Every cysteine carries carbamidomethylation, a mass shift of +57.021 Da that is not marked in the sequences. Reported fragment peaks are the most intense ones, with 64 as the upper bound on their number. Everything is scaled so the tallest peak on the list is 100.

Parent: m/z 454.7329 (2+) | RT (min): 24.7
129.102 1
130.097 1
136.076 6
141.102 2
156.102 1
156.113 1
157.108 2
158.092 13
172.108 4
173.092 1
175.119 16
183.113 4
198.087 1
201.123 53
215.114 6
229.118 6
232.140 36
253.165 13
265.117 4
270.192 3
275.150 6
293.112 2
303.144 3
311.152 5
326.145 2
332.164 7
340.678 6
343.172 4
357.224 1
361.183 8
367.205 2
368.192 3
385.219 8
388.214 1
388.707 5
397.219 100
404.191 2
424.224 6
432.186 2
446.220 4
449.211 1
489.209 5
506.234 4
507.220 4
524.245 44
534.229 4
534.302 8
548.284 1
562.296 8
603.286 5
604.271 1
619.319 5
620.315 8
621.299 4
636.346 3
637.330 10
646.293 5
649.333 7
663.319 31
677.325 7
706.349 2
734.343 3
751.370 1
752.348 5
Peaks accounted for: y1 +R at 175.119, y3 +DA at 361.183, y4 +Y at 524.245, y5++ +R at 340.678, b2 +ID at 229.118, b3 +R at 385.219, b4 +Y at 548.284, b6 +DA at 734.343, y1-H2O at 157.108, y1-NH3 at 158.092, y3-H2O at 343.172, y4-H2O at 506.234, y4-NH3 at 507.220, b3-H2O at 367.205, b3-NH3 at 368.192, a2 at 201.123, a3 at 357.224, a6 at 706.349, precursor-NH3++ at 446.220, imm. Y at 136.076
Putative peptide: IDRYDAR
Confidence: 40%
Not ruled out: LDRYDAR (prob. 40%); DIRYDAR (prob. 10%)
Precursor neutral mass: 907.451 Da

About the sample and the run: The proteins were cleaved with trypsin. The mass spectrometer was Orbitrap Fusion.